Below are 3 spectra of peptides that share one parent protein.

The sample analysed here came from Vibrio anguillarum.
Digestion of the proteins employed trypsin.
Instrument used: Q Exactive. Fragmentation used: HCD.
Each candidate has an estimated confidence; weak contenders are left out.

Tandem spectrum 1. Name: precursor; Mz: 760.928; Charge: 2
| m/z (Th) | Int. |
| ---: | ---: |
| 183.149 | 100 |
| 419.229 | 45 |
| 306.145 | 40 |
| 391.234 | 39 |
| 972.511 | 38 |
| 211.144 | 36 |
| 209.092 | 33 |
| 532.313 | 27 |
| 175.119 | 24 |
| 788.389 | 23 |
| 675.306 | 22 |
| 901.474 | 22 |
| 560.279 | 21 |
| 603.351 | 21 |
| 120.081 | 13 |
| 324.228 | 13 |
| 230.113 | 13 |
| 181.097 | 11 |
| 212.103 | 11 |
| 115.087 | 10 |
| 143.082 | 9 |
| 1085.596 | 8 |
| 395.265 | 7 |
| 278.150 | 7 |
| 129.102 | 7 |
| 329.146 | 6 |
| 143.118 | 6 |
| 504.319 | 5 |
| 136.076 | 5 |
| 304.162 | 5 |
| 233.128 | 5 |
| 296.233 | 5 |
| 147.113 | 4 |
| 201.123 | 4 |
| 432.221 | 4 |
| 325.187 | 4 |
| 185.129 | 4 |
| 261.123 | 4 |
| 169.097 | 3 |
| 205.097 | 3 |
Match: QPPLLALLDQQER
Posterior probability: 0.99
Lower-ranked matches: none found
Peaks accounted for:
- 175.119: y1
- 304.162: y2
- 432.221: y3
- 560.279: y4
- 675.306: y5
- 788.389: y6
- 901.474: y7
- 972.511: y8
- 1085.596: y9
- 209.092: b2-NH3
- 306.145: b3-NH3
- 419.229: b4-NH3
- 532.313: b5-NH3
- 603.351: b6-NH3
- 183.149: internal PL-CO
- 185.129: internal LA
- 211.144: internal PL
- 324.228: internal PLL
- 395.265: internal PLLA

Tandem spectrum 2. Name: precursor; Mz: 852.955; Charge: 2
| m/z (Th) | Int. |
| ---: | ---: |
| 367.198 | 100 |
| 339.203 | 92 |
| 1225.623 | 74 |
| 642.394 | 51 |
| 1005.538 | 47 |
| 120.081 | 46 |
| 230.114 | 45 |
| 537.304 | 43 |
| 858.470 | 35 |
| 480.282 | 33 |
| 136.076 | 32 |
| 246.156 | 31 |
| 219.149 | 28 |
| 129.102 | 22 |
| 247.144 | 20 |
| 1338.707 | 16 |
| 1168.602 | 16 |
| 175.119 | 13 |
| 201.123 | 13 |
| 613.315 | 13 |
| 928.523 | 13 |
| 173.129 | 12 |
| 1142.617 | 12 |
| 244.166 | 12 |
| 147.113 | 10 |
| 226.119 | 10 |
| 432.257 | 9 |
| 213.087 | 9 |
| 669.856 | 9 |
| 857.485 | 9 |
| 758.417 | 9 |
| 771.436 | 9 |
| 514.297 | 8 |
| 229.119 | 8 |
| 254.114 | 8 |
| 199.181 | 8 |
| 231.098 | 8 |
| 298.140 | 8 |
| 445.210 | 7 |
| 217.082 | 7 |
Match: [Gln->pyro-Glu]-QAALLGYFSEPIREK
Posterior probability: 0.99
Lower-ranked matches: none found
Peaks accounted for:
- 147.113: y1
- 432.257: y3
- 642.394: y5
- 771.436: y6
- 858.470: y7
- 1005.538: y8
- 1168.602: y9
- 1225.623: y10
- 613.315: y10²⁺
- 1338.707: y11
- 669.856: y11²⁺
- 254.114: b3
- 367.198: b4
- 480.282: b5
- 537.304: b6
- 129.102: y1-H2O
- 226.119: a3
- 339.203: a4
- 217.082: internal SE
- 120.081: F immonium
- 136.076: Y immonium

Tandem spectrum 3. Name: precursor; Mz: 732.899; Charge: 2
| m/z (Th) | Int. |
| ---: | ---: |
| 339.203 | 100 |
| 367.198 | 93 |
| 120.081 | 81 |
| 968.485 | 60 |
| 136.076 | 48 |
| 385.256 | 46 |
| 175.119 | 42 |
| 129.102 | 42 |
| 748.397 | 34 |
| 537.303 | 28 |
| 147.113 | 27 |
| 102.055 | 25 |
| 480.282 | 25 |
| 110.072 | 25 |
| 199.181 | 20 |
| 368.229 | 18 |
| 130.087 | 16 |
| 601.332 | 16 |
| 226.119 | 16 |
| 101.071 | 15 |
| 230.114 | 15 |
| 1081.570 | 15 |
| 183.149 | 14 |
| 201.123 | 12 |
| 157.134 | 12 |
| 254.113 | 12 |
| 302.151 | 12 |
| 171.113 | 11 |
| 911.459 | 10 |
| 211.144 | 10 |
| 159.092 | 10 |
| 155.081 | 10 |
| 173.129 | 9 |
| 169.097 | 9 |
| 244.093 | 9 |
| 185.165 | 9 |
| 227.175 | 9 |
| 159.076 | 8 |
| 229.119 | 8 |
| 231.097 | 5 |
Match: QAALLGYFSEPIR
Posterior probability: 0.99
Lower-ranked matches: none found
Peaks accounted for:
- 175.119: y1
- 385.256: y3
- 601.332: y5
- 748.397: y6
- 911.459: y7
- 968.485: y8
- 1081.570: y9
- 368.229: y3-NH3
- 254.113: b3-NH3
- 367.198: b4-NH3
- 480.282: b5-NH3
- 537.303: b6-NH3
- 101.071: a1
- 171.113: internal LG
- 183.149: internal PI-CO
- 199.181: internal LL-CO
- 211.144: internal PI
- 227.175: internal LL
- 102.055: E immonium
- 120.081: F immonium
- 136.076: Y immonium

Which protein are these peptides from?
Magnesium transporter MgtE (mgtE, A0AAW4B1J5).

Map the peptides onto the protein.
QAALLGYFSEPIR (66-78), QAALLGYFSEPIREK (66-80), QPPLLALLDQQER (114-126).

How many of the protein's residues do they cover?
Covered: 28 of 458 residues = 6%.